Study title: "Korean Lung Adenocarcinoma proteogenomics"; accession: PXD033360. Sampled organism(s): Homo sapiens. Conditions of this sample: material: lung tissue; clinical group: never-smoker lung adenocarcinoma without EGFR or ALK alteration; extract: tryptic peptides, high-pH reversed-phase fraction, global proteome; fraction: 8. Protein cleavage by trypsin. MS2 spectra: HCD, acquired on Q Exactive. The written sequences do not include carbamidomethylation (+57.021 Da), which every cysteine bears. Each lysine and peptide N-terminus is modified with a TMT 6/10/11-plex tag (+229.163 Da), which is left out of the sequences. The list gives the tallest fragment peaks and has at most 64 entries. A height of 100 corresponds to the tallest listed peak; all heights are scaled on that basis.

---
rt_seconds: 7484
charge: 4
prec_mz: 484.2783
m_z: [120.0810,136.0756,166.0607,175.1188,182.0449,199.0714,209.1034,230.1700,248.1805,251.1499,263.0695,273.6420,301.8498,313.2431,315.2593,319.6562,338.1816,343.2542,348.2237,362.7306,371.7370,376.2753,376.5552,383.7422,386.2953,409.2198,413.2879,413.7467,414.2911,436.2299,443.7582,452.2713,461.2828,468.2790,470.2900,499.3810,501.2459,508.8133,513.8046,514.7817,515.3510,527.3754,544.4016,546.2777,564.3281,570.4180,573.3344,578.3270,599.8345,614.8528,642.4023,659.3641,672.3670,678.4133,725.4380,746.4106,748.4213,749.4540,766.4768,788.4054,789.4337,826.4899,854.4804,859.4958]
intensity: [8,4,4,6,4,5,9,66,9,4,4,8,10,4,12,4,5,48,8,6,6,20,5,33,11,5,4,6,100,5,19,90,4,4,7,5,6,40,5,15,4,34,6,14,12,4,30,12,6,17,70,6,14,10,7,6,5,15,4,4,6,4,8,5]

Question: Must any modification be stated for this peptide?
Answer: Yes, it is modified: oxidation on M5.

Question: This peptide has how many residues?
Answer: Number of residues: 12.

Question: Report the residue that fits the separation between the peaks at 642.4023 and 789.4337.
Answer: A gap of 147.0314 fits methionine (M) with oxidation, residue mass 147.0354.

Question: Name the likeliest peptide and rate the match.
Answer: LALDM[Oxidation]EIHAYRK
Certainty: confident, 99%

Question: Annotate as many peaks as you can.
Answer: imm Y 136.0756, int. HA 209.1034, whole tag 230.1700, int. IH 251.1499, int. DM[Oxidation] 263.0695, y5+++ 301.8498, a1 315.2593, b1 343.2542, y3++ 348.2237, y1 376.2753, y4++ 383.7422, a2 386.2953, b2 414.2911, y5-NH3++ 443.7582, y5++ 452.2713, precursor-CH4SO++++ 468.2790, a3 499.3810, y6++ 508.8133, y2-NH3 515.3510, b3 527.3754, y7-H2O++ 564.3281, y7++ 573.3344, b4 642.4023, y3-NH3 678.4133, b5-CH4SO 725.4380, y4-NH3 749.4540, y4 766.4768, b5 789.4337, b6-CH4SO 854.4804

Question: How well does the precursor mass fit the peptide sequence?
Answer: m/z (calc) = 484.2788; error = -1.0 ppm.

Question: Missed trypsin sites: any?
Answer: 1; cleavage was missed after R11.